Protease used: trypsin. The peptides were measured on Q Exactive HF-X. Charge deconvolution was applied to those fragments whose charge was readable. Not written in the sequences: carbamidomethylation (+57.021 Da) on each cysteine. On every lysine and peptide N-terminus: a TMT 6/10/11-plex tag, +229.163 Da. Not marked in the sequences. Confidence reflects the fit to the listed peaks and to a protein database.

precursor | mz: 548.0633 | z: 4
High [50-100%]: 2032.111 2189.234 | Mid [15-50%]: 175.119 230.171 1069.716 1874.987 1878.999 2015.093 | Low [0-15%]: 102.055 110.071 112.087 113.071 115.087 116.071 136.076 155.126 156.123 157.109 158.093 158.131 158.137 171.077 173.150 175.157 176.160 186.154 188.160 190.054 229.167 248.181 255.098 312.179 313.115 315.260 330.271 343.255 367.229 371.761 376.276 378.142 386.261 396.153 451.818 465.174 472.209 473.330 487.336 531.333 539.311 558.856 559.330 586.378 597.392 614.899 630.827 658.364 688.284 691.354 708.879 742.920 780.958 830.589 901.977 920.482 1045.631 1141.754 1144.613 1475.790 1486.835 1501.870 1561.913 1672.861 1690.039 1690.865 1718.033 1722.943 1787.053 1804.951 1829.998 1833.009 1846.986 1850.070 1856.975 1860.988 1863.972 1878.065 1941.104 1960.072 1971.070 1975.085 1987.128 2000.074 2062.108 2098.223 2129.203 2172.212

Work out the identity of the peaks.
m/z 102.06: immonium E
m/z 110.07: immonium H
m/z 112.09: immonium R-NH3
m/z 157.11: y1-H2O
m/z 158.09: y1-NH3
m/z 175.12: y1
m/z 230.17: tag ion
m/z 312.18: y2
m/z 315.26: a1
m/z 343.26: b1
m/z 472.21: y3
m/z 531.33: a3
m/z 559.33: b3
m/z 688.28: y5
m/z 742.92: y8-NH3^2+
m/z 1045.63: b5
m/z 1144.61: y7
m/z 1501.87: y8
m/z 1690.04: a9
m/z 1718.03: b9
m/z 1846.99: y11
m/z 1850.07: a10
m/z 1878.07: b10
m/z 2189.23: p

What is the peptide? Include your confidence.
LSEEKVKSECHR
ID confidence: secure, 99%
Other contenders: none found

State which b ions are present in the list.
b1, b3, b5, b9 and b10.